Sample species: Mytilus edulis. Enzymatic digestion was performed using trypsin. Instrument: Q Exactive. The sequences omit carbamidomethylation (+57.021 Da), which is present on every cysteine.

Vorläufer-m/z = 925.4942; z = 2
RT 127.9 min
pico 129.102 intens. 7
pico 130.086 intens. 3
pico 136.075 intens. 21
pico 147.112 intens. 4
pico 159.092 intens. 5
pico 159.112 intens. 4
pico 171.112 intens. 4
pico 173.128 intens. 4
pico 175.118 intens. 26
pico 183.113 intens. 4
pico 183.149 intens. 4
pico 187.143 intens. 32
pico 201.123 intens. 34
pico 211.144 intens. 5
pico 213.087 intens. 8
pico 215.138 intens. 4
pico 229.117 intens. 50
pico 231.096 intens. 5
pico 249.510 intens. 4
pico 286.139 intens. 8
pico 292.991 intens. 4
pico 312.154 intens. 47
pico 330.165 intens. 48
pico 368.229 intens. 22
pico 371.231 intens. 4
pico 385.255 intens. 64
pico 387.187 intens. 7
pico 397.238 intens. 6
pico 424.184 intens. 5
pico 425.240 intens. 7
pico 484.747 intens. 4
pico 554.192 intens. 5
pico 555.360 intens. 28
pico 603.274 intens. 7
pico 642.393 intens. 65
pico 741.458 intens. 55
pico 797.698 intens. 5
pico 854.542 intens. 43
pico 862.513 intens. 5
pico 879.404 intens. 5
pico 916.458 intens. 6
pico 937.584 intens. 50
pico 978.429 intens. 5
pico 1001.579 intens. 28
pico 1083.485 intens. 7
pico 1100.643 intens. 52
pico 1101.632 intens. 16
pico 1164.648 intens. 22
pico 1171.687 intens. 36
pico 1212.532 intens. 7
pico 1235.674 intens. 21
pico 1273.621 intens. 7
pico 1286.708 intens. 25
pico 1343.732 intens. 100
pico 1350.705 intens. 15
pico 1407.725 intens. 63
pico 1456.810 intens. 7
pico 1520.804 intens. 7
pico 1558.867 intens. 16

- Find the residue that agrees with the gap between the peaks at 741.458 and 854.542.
  The gap comes to 113.084. The residue that fits is leucine or isoleucine (L/I), residue mass 113.084.

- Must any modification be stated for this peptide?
  Yes. To be listed: oxidation on M9.

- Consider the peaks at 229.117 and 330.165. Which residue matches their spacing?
  The residue mass of threonine (T) is 101.048, which matches the gap of 101.048.

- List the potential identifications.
  VETIGDAYM(ox)IVSGLPIR, probability 99%

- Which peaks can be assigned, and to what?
  1343.732 → y13-CH4SO+
642.393 → y6+
385.255 → y3+
1407.725 → y13+
741.458 → y7+
1100.643 → y10-CH4SO+
229.117 → b2+
937.584 → y9-CH4SO+
330.165 → b3+
312.154 → b3-H2O+
854.542 → y8+
1171.687 → y11-CH4SO+
201.123 → a2+
187.143 → internal TI-CO
555.360 → y5+
1001.579 → y9+
175.118 → y1+
1286.708 → y12-CH4SO+
368.229 → y3-NH3+
1164.648 → y10+
1235.674 → y11+
136.075 → imm Y
1350.705 → y12+
213.087 → internal ET-H2O
286.139 → internal IGD
425.240 → b4-H2O+
1520.804 → y14+
1456.810 → y14-CH4SO+
387.187 → internal TIGD
978.429 → b9-H2O+
211.144 → internal LP
231.096 → internal ET
215.138 → internal TI
183.149 → internal LP-CO
171.112 → internal IG

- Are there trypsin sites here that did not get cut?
  None.

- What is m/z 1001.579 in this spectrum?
  Assignment for m/z 1001.579: y9+, i.e. the last 9 residues (MIVSGLPIR), charge 1+.